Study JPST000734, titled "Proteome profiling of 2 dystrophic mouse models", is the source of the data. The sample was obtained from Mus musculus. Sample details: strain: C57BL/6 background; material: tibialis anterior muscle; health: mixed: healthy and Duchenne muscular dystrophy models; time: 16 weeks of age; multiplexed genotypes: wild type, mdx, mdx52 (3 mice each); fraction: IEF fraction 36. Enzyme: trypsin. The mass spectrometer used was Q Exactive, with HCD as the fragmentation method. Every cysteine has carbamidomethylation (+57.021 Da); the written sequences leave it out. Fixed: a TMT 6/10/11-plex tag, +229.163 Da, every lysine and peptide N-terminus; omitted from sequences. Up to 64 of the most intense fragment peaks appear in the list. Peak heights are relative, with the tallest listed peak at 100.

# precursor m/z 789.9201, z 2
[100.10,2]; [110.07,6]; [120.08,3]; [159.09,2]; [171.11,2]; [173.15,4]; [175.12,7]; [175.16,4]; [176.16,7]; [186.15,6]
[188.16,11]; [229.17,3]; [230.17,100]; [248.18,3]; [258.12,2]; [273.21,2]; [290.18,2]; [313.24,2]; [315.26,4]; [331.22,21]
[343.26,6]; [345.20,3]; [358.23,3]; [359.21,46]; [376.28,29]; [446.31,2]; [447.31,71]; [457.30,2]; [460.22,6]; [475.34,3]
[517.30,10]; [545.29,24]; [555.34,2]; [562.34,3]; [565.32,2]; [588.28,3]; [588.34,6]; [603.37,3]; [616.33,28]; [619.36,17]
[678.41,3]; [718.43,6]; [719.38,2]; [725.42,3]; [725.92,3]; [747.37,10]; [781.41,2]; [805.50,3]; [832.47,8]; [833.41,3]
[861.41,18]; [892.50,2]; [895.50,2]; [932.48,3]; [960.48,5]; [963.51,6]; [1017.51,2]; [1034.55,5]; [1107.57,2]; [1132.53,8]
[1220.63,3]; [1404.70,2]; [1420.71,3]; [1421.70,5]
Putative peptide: EWAMNVGDAK
Match confidence: 99%
Could also be: none in contention
Modified residues: only the fixed ones
Precursor mass error: -1.3 ppm
Bonds covered: 9 of 9
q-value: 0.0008
What each peak is:
376.28 → y1 +K
447.31 → y2 +A
562.34 → y3 +D
619.36 → y4 +G
718.43 → y5 +V
832.47 → y6 +N
963.51 → y7 +M
1034.55 → y8 +A
1220.63 → y9 +W
359.21 → b1 +E
545.29 → b2 +W
616.33 → b3 +A
747.37 → b4 +M
861.41 → b5 +N
960.48 → b6 +V
1017.51 → b7 +G
1132.53 → b8 +D
331.22 → a1
517.30 → a2
588.34 → a3
719.38 → a4
833.41 → a5
932.48 → a6
781.41 → precursor-NH3++
258.12 → internal WA
159.09 → immonium W
230.17 → intact tag